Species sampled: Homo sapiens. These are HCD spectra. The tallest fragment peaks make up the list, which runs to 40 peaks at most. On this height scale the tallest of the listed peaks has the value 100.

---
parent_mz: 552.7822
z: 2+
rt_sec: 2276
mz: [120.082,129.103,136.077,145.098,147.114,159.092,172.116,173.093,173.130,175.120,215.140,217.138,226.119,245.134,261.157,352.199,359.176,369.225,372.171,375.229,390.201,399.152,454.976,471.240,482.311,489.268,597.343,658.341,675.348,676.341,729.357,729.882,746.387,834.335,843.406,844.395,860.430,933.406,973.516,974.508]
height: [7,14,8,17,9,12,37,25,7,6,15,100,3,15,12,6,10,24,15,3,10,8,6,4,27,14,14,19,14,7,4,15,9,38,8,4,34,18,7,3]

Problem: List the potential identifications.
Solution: MINAWVENK
Probability: 99%

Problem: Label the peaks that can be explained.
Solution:
129.103 → y1-H2O
147.114 → y1
159.092 → imm W
217.138 → a2
245.134 → b2
261.157 → y2
359.176 → b3
372.171 → int. NAW
390.201 → y3
471.240 → int. NAWV
489.268 → y4
675.348 → y5
729.357 → y6-NH3
746.387 → y6
843.406 → y7-NH3
860.430 → y7
973.516 → y8